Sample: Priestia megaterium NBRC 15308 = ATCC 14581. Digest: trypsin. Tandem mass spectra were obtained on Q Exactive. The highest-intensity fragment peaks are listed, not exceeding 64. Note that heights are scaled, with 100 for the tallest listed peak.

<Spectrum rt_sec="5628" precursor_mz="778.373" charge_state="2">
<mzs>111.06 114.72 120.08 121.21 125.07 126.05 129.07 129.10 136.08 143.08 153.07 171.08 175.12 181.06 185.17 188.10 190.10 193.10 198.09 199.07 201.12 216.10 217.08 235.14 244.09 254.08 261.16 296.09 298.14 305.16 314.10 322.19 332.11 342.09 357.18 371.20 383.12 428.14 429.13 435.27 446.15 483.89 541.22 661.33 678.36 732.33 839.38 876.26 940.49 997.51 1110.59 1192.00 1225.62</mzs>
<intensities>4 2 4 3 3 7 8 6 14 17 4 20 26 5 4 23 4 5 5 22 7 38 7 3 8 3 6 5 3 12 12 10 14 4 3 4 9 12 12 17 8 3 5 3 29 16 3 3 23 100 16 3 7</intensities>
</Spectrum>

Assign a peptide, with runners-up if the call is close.
NTDDLGYVNEIFR (99%)

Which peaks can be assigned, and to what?
mz,ion
997.51,y8
216.10,b2
678.36,y5
175.12,y1
188.10,a2
940.49,y7
199.07,b2-17
435.27,y3
1110.59,y9
136.08,immonium Y
332.11,internal TDD
429.13,b4-17
314.10,b3-17
428.14,b4-18
305.16,y2-17
322.19,y2
446.15,b4
244.09,internal NE
217.08,internal TD
1225.62,y10
261.16,internal IF
541.22,b5-18
198.09,b2-18
120.08,immonium F
357.18,internal NEI
661.33,y5-17

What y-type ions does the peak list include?
y1, y2, y3, y5, y7, y8, y9 and y10.

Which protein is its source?
Chemotaxis protein CheA (BG04_1087, A0A0B6APW4), residues 31 to 43.

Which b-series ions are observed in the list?
b2 and b4.

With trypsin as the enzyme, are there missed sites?
No site was missed.